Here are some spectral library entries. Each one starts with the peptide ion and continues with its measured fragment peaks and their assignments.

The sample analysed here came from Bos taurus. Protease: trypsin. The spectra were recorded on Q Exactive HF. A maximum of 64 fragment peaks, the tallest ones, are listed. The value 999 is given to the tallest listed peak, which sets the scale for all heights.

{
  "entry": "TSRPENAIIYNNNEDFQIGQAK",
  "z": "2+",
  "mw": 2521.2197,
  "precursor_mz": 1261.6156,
  "peaks": [[204.088,158],[218.150,267,"y2"],[234.611,107],[303.564,310],[345.184,216,"b3"],[366.138,226],[403.230,849,"y4"],[516.315,338,"y5"],[571.281,149,"b5"],[643.950,118],[791.436,580,"y7"],[869.446,404,"b8"],[982.530,713,"b9"],[1145.592,178,"b10"],[1239.594,187],[1244.578,201],[1253.106,999,"prec-NH3^2"],[1259.614,164,"b11"],[1377.621,193,"y12"],[1540.692,234,"y13"],[1616.774,161,"b14"],[1653.771,183,"y14"],[1731.812,508,"b15"],[1732.794,221],[2006.900,369,"b17"],[2092.003,241],[2119.942,178],[2121.016,207],[2534.633,146]]
}
Estimated probability: 0.99

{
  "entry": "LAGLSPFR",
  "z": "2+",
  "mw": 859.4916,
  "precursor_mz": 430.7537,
  "peaks": [[70.066,44,"immonium P"],[72.081,45],[75.151,16],[84.045,13],[84.081,16],[86.097,999,"immonium L/I"],[86.102,15],[87.795,10],[98.985,93],[102.055,20],[115.039,15],[120.081,35,"immonium F"],[123.117,122],[129.102,29],[130.086,10],[135.980,11],[136.076,103],[143.118,46,"internal GL-CO"],[147.113,21],[153.474,10],[157.134,412,"a2"],[159.065,17],[171.113,15,"internal GL"],[173.128,29,"internal LS-CO"],[175.119,72,"y1"],[176.092,39],[185.129,232,"b2"],[201.124,18,"internal LS"],[208.953,44],[210.950,24],[216.088,15],[216.099,13],[216.123,754],[216.148,20],[240.979,10],[242.151,112,"b3"],[245.127,16,"y4-NH3^2"],[249.159,64],[253.640,11,"y4^2"],[258.145,17,"internal GLS"],[269.343,11],[298.201,28],[303.560,23],[320.920,11],[327.239,48],[360.029,21],[361.218,13],[402.213,36,"y3-NH3"],[419.239,81,"y3"],[476.266,12],[489.242,14,"y4-NH3"],[506.273,166,"y4"],[518.307,28],[519.309,32],[582.308,16],[583.306,22],[619.356,26,"y5"],[632.396,14],[659.353,17,"y6-NH3"],[676.378,376,"y6"],[747.411,130,"y7"],[861.455,11]]
}
Estimated probability: 0.99

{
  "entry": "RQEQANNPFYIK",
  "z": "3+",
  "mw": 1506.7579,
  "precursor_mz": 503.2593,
  "peaks": [[110.071,117],[120.081,245,"immonium F"],[129.102,999,"y1-H2O"],[130.086,205,"y1-NH3"],[136.076,665,"immonium Y"],[147.113,446,"y1"],[173.092,228],[173.128,171],[175.119,243],[201.086,98],[201.123,132],[207.112,199],[212.964,342],[217.134,158],[260.197,156,"y2"],[272.172,280],[283.105,110],[285.165,180,"b2"],[299.061,251],[311.138,158,"internal FY"],[334.193,414,"y5^2"],[374.189,570],[408.191,307,"internal PFY"],[414.205,481,"b3"],[423.260,142,"y3"],[431.237,147],[470.788,136],[474.579,108],[542.267,463,"b4"],[570.327,145,"y4"],[596.817,118],[605.812,239],[613.302,366,"b5"],[621.296,121],[622.304,205],[657.363,135],[667.383,555,"y5"],[670.334,156],[727.349,393,"b6"],[772.383,360],[781.410,144,"y6"],[843.415,222],[1188.059,124]]
}
Estimated probability: 0.99